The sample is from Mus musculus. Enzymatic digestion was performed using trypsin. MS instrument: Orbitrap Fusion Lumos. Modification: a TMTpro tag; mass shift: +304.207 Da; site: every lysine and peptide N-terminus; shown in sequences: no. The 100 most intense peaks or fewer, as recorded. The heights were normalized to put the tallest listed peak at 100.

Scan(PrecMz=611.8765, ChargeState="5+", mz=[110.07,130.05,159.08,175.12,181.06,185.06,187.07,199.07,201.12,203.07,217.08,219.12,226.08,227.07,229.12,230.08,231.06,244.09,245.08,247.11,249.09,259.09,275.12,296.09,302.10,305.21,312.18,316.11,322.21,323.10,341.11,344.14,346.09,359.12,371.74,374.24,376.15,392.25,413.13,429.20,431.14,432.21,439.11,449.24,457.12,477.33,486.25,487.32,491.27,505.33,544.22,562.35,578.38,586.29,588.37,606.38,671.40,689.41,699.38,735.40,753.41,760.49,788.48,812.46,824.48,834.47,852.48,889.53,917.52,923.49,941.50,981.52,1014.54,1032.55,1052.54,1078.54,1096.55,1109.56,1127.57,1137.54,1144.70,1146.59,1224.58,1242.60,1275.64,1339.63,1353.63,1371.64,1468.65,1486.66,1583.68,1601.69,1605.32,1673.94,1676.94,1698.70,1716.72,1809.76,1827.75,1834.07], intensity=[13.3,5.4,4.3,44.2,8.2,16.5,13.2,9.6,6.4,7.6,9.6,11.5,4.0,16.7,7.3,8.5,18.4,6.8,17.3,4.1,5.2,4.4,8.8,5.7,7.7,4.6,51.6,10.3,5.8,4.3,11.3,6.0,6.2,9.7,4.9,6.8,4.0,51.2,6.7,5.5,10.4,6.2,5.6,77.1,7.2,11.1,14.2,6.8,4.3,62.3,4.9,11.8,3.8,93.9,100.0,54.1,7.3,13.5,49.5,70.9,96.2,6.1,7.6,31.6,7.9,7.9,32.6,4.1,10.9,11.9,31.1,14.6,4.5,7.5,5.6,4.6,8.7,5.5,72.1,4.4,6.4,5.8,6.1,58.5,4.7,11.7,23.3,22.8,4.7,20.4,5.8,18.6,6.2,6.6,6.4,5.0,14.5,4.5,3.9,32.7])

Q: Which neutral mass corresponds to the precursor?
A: 3054.346 Da, found by subtracting 1.00728 from the m/z and multiplying the difference by 5.

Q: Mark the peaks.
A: 588.37 b3-H2O | 753.41 b4 | 586.29 y4 | 449.24 y3 | 1127.57 y9 | 735.40 b4-H2O | 505.33 b2 | 1242.60 y10 | 606.38 b3 | 312.18 y2 | 392.25 b1 | 699.38 y5 | 175.12 y1 | 852.48 b5 | 812.46 y6 | 941.50 y7 | 1353.63 y11-H2O | 1371.64 y11 | 1486.66 y12 | 1601.69 y13 | 231.06 int(DD) | 245.08 int(ED) | 227.07 int(ED-H2O) | 981.52 b6 | 1716.72 y14 | 689.41 b4-CH4SO | 110.07 H immonium | 187.07 int(GE) | 923.49 y7-H2O | 1339.63 b9 | 219.12 int(M(ox)V-CO) | 341.11 int(EDN-H2O) | 477.33 a2 | 917.52 b6-CH4SO | 431.14 int(EDGE) | 316.11 int(GEE) | 359.12 int(EDN) | 217.08 int(ED-CO) | 275.12 int(HH) | 1096.55 b7 | 230.08 int(DN) | 824.48 a5 | 834.47 b5-H2O | 302.10 int(EDG) | 788.48 b5-CH4SO | 203.07 int(DD-CO) | 1032.55 b7-CH4SO | 229.12 int(VE) | 487.32 b2-H2O | 244.09 int(NE) | 201.12 int(VE-CO) | 346.09 int(DDD) | 432.21 y3-NH3 | 1224.58 y10-H2O | 344.14 int(VED) | 1583.68 y13-H2O | 1146.59 b8-CH4SO | 1052.54 y8-H2O | 429.20 int(GEEL) | 1109.56 y9-H2O | 249.09 int(TM(ox)) | 1698.70 y14-H2O | 1275.64 b9-CH4SO | 1468.65 y12-H2O | 305.21 whole tag | 1078.54 b7-H2O | 259.09 int(EE) | 159.08 int(GE-CO) | 247.11 int(M(ox)V) | 376.15 int(M(ox)VE) | 226.08 int(NE-H2O) | 1827.75 y15-H2O | 578.38 a3

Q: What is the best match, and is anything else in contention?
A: SLTM(ox)VEDNEDDDEDGEELLHHHR
Confidence: firm
Alternative assignments: none

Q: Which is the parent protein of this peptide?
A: Prelamin-A/C (Lmna, P48678), residues 546 to 568 (other genes whose proteins hold it: 1).